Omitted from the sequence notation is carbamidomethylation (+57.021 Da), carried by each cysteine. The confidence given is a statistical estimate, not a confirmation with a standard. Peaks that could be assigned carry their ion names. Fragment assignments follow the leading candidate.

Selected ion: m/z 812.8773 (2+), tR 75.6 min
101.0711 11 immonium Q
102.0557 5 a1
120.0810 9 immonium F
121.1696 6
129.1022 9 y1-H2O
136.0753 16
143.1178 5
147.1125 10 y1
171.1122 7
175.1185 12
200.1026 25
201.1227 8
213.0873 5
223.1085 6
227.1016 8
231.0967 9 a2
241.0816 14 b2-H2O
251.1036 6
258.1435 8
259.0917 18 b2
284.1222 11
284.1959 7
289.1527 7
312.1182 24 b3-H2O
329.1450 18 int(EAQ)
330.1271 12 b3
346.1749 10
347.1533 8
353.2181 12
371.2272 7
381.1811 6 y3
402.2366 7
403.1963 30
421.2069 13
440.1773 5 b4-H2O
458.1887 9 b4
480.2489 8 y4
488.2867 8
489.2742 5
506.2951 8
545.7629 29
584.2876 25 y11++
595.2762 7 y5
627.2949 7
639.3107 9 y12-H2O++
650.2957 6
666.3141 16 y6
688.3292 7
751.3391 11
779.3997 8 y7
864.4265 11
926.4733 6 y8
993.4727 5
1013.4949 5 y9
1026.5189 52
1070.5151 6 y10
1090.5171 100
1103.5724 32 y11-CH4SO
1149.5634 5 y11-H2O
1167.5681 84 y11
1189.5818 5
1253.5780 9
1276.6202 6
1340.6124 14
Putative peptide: EEAQPGSFLADVM(ox)SK - secure, 99%
Mods: oxidation on M13; Molecular formula: C69H109N17O26S; Matched intensity: 42%; Bonds covered: 12 of 14; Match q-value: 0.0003; Observed mass: 1623.740 Da
Probably co-isolated: LGISYPELTEM(ox)QAR [z=2] - b2 171.1122, y1 175.1185, b3 284.1959, b4 371.2272, y5 650.2957, y6 751.3391, y7 864.4265, y8 993.4727, y9 1090.5171, y10 1253.5780, y11 1340.6124

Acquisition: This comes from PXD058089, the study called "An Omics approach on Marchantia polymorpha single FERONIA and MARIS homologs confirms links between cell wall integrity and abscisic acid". Material from Marchantia polymorpha was analysed. Conditions of this sample: run type: fraction series; material: thallus with rhizoids; pooled conditions: Tak-1, Tak-2, Mpfer-1, Mpmri-1; extract: strong cation exchange fractionation; fraction: SCX fraction 5. Digest: trypsin. Fragmentation: HCD; instrument: Q Exactive Plus.